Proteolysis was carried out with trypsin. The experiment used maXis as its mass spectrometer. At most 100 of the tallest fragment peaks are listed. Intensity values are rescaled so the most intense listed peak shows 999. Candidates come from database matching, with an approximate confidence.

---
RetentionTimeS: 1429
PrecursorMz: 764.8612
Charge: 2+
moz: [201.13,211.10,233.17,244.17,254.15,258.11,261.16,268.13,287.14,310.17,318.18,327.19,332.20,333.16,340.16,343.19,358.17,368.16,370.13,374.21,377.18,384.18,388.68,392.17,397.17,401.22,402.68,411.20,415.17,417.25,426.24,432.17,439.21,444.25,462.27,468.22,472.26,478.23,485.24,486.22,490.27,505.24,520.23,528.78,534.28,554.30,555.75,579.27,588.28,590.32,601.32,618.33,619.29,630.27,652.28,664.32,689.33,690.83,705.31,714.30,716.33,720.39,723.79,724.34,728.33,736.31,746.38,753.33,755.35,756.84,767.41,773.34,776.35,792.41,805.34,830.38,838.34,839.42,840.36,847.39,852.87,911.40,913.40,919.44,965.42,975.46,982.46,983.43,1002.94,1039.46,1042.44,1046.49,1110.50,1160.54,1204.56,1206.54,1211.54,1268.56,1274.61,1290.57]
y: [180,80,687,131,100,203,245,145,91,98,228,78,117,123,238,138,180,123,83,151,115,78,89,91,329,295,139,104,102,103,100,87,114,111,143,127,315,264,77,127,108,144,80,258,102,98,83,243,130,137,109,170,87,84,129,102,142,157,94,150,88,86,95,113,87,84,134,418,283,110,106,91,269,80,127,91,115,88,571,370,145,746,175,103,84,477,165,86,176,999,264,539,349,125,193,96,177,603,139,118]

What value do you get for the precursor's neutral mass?
The expression (m/z − 1.00728) × 2 evaluates to 1527.708 Da.

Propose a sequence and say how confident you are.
{"FIGTAGAASTM[Oxidation]M[Oxidation]NPK": 0.99}

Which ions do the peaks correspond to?
  233.17 a2
  244.17 y2
  261.16 b2
  318.18 b3
  401.22 b4-18
  462.27 a5
  472.26 b5-18
  490.27 b5
  505.24 y4
  520.23 y10(2+)
  555.75 y11(2+)
  588.28 y5-64
  618.33 b7
  652.28 y5
  689.33 y6-64
  736.31 y6-17
  753.33 y6
  840.36 y7
  847.39 y8-64
  911.40 y8
  965.42 y9-17
  975.46 y10-64
  1039.46 y10
  1046.49 y11-64
  1110.50 y11
  1204.56 y13-64
  1211.54 y12
  1268.56 y13

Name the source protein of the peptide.
Heat shock 70 kDa protein 14 (HSP70-14, Q9S7C0), residues 47 to 61; it is shared, with other genes numbering 8.

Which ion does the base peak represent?
The signal at m/z 1039.46 corresponds to y10, namely the last 10 residues (GAASTMMNPK), charge 1+.

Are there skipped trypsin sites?
The peptide contains none.